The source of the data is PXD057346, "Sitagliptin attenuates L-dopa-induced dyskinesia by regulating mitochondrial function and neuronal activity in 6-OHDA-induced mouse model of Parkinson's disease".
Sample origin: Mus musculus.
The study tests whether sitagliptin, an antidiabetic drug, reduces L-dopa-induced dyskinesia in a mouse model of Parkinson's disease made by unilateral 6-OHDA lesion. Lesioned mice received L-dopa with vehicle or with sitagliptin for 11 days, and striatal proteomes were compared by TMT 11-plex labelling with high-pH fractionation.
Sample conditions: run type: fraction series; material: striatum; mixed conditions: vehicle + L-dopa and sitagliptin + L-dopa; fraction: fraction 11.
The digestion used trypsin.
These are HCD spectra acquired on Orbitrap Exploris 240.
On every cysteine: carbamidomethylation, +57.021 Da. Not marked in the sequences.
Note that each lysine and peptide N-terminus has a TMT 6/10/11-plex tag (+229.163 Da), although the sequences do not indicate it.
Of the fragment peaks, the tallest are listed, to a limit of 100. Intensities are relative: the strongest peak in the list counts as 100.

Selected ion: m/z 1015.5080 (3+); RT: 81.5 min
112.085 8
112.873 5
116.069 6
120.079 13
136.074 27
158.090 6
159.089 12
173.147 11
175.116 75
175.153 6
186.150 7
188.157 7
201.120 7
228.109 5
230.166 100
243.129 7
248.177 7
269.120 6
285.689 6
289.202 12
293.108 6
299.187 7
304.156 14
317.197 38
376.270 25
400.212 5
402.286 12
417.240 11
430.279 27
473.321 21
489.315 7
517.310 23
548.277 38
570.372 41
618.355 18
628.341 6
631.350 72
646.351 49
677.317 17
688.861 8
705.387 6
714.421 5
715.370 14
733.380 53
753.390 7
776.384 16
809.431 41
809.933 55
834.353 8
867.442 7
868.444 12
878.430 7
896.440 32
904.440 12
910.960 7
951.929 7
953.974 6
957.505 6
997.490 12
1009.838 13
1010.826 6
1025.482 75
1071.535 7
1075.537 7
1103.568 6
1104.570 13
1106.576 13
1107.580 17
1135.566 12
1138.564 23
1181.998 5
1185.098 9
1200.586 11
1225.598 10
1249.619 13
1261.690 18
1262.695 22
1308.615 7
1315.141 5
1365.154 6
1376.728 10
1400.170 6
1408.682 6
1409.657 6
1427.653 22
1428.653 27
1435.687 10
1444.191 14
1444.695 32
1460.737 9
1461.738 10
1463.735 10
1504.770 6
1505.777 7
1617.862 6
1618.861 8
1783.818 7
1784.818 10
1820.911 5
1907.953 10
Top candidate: SLSESYELSSDLQDKQVEMLER 0.99
PTMs: only the fixed ones; Formula: C124[13C]8H216N30[15N]2O47S; Theoretical neutral mass: 3043.5425 Da; Source protein: IQ motif and SEC7 domain-containing protein 1 (Iqsec1, Q8R0S2); Precursor neutral mass: 3043.502 Da
Assigned peaks: 175.116 y1+ | 304.156 y2+ | 417.240 y3+ | 548.277 y4+ | 677.317 y5+ | 776.384 y6+ | 904.440 y7+ | 1261.690 y8+ | 631.350 y8++ | 1376.728 y9+ | 688.861 y9++ | 1504.770 y10+ | 1617.862 y11+ | 809.431 y11++ | 953.974 y14++ | 317.197 b1+ | 430.279 b2+ | 517.310 b3+ | 646.351 b4+ | 733.380 b5+ | 896.440 b6+ | 1025.482 b7+ | 1138.564 b8+ | 1225.598 b9+ | 1427.653 b11+ | 1783.818 b14+ | 1435.687 b21++ | 158.090 y1-NH3+ | 400.212 y3-NH3+ | 628.341 b4-H2O+ | 715.370 b5-H2O+ | 878.430 b6-H2O+ | 289.202 a1+ | 402.286 a2+ | 489.315 a3+ | 618.355 a4+ | 705.387 a5+ | 868.444 a6+ | 997.490 a7+ | 1009.838 parent-NH3+++ | 201.120 int(LS) | 243.129 int(EL) | 293.108 int(YE) | 714.421 int(LQDK) | 112.085 R-NH3 immonium | 136.074 Y immonium | 230.166 intact tag | 809.933 y11++ isotope | 1262.695 y8+ isotope | 1428.653 b11+ isotope | 1505.777 y10+ isotope | 1618.861 y11+ isotope | 1784.818 b14+ isotope